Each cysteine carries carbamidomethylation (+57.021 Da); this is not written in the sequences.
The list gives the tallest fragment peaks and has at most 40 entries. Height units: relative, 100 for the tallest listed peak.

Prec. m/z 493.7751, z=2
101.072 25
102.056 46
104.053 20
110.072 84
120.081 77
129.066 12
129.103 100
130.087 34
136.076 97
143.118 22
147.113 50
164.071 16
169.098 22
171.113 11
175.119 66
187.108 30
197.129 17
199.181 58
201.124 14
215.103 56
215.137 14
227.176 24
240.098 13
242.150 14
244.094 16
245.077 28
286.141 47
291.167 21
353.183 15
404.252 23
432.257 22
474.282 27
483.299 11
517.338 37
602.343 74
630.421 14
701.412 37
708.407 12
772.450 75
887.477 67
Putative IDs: {"VDAVQWLR": "99%"}
Mods: none
Theoretical neutral mass: 985.5345 Da
Explained intensity: 35%
Bond coverage: 6 of 7
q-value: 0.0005
Organism: Trypanosoma brucei
Precursor neutral mass: 985.536 Da
Order not fixed by the main ion series: W6-L7
Interpreted peaks: immonium Q at 101.072, y1 at 175.119, a2 at 187.108, b2 at 215.103, b3 at 286.141, y3 at 474.282, y4 at 602.343, y5 at 701.412, y6 at 772.450, y7 at 887.477

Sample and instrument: In terms of species, the sample is from Trypanosoma brucei. Experimental condition: material: cells; time: bloodstream form. The protein sample was treated with trypsin for digestion. The instrument used was Q Exactive. Multiply charged fragments may be listed at their singly charged m/z, since the data were charge-deconvoluted.